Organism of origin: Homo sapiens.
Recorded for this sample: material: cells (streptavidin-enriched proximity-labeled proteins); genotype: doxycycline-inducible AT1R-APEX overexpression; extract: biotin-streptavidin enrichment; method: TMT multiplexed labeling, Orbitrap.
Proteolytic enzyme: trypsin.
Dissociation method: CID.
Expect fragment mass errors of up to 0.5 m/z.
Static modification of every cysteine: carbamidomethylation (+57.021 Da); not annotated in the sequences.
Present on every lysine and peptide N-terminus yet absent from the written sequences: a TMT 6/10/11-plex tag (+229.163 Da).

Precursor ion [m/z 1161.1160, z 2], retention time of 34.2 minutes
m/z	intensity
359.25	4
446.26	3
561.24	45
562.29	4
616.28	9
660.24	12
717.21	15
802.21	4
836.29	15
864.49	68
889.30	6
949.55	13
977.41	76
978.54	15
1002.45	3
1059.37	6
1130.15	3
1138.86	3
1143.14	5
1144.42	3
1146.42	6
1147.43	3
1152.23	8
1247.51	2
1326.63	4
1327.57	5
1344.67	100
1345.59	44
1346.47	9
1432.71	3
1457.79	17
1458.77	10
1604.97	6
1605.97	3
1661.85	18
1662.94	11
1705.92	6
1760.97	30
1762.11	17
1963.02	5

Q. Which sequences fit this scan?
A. ESDVGFIPTSGLSGENLITR - secure

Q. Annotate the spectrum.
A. y5 (616.28) | y7 (802.21) | y8 (889.30) | y9 (1002.45) | y10 (1059.37) | y11 (1146.42) | y12 (1247.51) | y13 (1344.67) | y14 (1457.79) | y15 (1604.97) | y16 (1661.85) | y17 (1760.97) | y19 (1963.02) | b1 (359.25) | b2 (446.26) | b3 (561.24) | b4 (660.24) | b5 (717.21) | b6 (864.49) | b7 (977.41) | b12 (1432.71) | b15 (1705.92) | y13-H2O (1326.63) | y13-NH3 (1327.57) | a6 (836.29) | a7 (949.55) | p-H2O++ (1152.23) | b3 isotope (562.29) | b7 isotope (978.54) | y11 isotope (1147.43) | y13 isotope (1345.59) | y14 isotope (1458.77) | y15 isotope (1605.97) | y16 isotope (1662.94) | y17 isotope (1762.11)

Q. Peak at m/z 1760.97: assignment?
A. m/z 1760.97 is identified as y17, representing the last 17 residues (VGFIPTSGLSGENLITR), charge 1+.